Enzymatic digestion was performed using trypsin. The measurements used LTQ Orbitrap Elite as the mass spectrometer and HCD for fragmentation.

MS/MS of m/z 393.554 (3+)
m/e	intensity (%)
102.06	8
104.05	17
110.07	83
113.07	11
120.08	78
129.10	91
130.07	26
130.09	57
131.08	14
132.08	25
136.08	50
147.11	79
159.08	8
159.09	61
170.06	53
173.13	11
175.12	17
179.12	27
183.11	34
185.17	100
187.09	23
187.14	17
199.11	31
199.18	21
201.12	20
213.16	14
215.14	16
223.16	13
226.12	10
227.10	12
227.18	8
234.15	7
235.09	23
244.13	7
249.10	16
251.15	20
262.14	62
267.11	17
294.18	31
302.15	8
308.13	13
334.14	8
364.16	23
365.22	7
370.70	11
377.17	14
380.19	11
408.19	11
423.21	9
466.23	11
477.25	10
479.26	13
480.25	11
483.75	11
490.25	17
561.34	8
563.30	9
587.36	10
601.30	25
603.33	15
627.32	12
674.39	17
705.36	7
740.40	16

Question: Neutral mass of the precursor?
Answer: By the relation M = (m/z − 1.00728) × 3, M is 1177.640 Da.

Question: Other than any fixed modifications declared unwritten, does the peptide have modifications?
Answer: No.

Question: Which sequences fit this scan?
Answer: VIPEHLLDDK - almost certain, 99%

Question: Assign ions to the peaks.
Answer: 102.06 [immonium E]; 110.07 [immonium H]; 129.10 [y1-H2O]; 130.09 [y1-NH3]; 147.11 [y1]; 185.17 [a2]; 213.16 [b2]; 244.13 [y2-H2O]; 262.14 [y2]; 364.16 [PEH internal]; 370.70 [y6++]; 377.17 [y3]; 380.19 [EHL internal]; 477.25 [IPEH internal]; 479.26 [HLLD internal]; 483.75 [y8++]; 490.25 [y4]; 603.33 [y5]; 705.36 [PEHLLD internal]; 740.40 [y6]

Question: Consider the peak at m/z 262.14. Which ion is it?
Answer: m/z 262.14 = y2; the last 2 residues (DK), charge 1+.

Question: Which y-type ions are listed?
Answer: y1, y2, y3, y4, y5, y6 and y8.

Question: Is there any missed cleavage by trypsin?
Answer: No site was missed.

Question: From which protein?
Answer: S-adenosylmethionine synthase (SAM2, A0A1D8PF68), residues 220 to 229.